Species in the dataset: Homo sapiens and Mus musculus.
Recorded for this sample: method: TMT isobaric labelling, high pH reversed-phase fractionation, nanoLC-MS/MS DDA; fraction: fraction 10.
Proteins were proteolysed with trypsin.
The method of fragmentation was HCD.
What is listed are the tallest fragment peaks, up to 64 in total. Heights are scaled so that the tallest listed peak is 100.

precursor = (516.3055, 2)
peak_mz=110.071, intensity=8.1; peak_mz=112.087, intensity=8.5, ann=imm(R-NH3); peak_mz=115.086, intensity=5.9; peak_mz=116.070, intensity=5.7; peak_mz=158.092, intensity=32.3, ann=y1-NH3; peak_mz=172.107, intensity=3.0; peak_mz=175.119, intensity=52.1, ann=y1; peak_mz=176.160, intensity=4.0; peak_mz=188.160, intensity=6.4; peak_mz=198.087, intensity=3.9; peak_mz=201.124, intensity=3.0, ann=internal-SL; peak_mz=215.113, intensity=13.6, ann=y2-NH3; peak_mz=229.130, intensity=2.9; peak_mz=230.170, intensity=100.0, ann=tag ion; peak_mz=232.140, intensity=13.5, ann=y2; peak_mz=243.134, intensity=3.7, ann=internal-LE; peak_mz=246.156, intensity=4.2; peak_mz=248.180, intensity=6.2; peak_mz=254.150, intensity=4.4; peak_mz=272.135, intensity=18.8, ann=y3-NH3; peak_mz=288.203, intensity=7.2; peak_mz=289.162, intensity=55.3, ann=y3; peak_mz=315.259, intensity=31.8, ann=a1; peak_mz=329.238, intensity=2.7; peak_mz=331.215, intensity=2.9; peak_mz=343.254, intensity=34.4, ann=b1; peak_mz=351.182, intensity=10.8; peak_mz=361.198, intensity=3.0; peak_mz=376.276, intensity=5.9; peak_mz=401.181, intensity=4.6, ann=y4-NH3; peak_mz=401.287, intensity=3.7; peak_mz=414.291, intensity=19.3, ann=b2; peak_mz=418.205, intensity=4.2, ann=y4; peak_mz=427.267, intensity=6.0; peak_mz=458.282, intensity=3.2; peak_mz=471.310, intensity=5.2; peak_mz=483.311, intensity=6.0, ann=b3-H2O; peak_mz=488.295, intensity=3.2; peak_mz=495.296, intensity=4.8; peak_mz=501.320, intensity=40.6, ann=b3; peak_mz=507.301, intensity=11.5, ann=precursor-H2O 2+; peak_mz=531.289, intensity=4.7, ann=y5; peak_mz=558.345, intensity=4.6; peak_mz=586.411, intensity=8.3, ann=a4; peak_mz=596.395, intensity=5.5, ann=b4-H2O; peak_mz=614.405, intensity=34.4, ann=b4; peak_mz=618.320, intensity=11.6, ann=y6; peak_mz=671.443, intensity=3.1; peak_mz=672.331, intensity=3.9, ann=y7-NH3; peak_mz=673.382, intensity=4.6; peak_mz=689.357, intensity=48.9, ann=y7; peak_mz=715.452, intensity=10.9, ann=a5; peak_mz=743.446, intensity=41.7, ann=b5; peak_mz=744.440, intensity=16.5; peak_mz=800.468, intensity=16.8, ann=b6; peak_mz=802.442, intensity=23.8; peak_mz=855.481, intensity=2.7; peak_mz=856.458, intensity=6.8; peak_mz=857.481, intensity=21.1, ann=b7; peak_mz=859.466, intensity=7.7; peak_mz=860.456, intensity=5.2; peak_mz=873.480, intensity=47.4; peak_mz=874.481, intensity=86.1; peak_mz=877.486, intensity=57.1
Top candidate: [TMT6plex]-IASLEGGR
Posterior probability: 99%
PTMs: a TMT 6/10/11-plex tag on the N-terminus; Chemical formula: C41[13C]4H79N12[15N]O14; Monoisotopic mass: 1030.5974 Da; Error: -0.9 ppm; Intensity explained: 64%; Bond coverage: 7 of 7; Organism: Mus musculus; Observed mass: 1030.596 Da; Order taken from the database: none